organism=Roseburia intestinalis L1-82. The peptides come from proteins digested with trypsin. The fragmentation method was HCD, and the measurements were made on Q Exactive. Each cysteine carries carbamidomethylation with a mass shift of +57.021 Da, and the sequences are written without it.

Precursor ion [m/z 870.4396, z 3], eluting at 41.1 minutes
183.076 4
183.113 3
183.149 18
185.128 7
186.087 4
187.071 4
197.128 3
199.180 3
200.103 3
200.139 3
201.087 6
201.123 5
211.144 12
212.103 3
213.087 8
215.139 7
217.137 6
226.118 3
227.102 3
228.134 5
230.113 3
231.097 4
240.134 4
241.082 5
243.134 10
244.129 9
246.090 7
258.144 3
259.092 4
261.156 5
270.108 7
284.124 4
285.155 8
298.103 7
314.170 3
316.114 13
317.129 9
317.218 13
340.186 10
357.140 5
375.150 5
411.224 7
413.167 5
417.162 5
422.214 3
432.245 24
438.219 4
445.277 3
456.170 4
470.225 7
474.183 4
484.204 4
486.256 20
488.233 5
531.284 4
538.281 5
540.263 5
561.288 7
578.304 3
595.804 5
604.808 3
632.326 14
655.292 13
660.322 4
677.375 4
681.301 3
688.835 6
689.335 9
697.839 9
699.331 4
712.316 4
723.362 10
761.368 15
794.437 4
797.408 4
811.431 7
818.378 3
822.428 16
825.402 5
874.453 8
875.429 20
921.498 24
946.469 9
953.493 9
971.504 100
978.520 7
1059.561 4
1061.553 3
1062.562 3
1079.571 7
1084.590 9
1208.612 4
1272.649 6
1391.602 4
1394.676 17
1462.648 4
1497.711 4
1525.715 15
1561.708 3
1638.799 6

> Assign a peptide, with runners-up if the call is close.
MLGVHGQVVGTEEGMIPLEAEN[+0.9840]GIK
Est. probability: 0.99

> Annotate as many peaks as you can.
971.504: y9
921.498: b9
432.245: y4
486.256: y9²⁺
183.149: int(IP-CO)
1394.676: b14
822.428: b8
761.368: y7
1525.715: b15
632.326: y6
655.292: int(PLEAEN[+0.9840])
316.114: int(EEG)
317.218: y3
211.144: int(IP)
243.134: int(LE)
340.186: int(PLE)
723.362: b7
697.839: b14²⁺
953.493: y9-H2O
689.335: b14-H2O²⁺ 13C
1084.590: y10
213.087: int(TE-H2O)
285.155: int(GQV)
874.453: y8
215.139: int(LE-CO)
978.520: b10
1079.571: b11
298.103: int(EEG-H2O)
411.224: int(PLEA)
561.288: y5
1272.649: y12
688.835: b14-H2O²⁺
1638.799: b16
217.137: a2
201.087: int(EA)
241.082: int(EE-H2O)
540.263: int(PLEAE)
538.281: b5
417.162: int(GTEE)
595.804: b12-H2O²⁺
228.134: int(QV)
186.087: int(GQ)
794.437: a8
183.076: int(EA-H2O)
187.071: int(EG)
660.322: b13-H2O²⁺
240.134: int(VGT-H2O)
231.097: int(TE)
1208.612: b12
1497.711: a15
259.092: int(EE)
531.284: b11-H2O²⁺
1062.562: b11-H2O 13C
314.170: int(LEA)
258.144: int(VGT)
200.139: int(QV-CO)
604.808: b12²⁺
1061.553: b11-H2O
422.214: int(VHGQ)

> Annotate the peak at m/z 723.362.
m/z: 723.362 | Ion: b7 | Description: the first 7 residues (MLGVHGQ), charge 1+

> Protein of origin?
Iron-sulfur cluster carrier protein (apbC, A0AAQ2Z8T2), residues 90 to 114; number of other genes with the same peptide: 1.